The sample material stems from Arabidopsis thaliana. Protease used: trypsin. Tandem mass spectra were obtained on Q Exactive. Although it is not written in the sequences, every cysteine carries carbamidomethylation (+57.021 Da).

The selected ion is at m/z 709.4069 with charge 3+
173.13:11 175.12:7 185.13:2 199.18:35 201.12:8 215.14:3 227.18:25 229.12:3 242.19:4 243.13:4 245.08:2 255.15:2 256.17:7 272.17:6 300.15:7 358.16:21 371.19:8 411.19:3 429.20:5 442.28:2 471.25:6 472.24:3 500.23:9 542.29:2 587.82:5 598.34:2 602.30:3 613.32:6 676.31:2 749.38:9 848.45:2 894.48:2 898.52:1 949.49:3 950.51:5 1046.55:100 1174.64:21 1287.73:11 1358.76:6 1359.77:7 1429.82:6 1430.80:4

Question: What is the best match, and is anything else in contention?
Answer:
#1 ILIEDIAALKPTVFCAVPR, 99%

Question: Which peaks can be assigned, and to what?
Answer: 175.12 y1, 272.17 y2, 442.28 y4, 602.30 y5, 749.38 y6, 848.45 y7, 949.49 y8, 1046.55 y9, 1174.64 y10, 587.82 y10++, 1287.73 y11, 1358.76 y12, 950.51 y17++, 227.18 b2, 255.15 y2-NH3, 199.18 a2, 173.13 int(TV-CO), 185.13 int(IA), 201.12 int(TV), 215.14 int(IE-CO), 229.12 int(DI), 242.19 int(LK), 243.13 int(IE), 245.08 int(ED), 256.17 int(IAA), 300.15 int(DIA), 358.16 int(IED), 371.19 int(DIAA), 429.20 int(EDIA), 471.25 int(LIED), 676.31 int(PTVFCA), 1359.77 y12 M+1

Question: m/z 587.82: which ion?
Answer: The identity of the m/z 587.82 peak is y10++: the last 10 residues (KPTVFCAVPR), charge 2+.

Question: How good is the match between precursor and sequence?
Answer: Referenced to the computed m/z of 709.4063, the error is +0.9 ppm.

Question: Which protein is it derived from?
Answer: Long chain acyl-CoA synthetase 3 (LACS3, Q9C7W4), residues 306 to 324 (not unique: other genes encoding it, 3).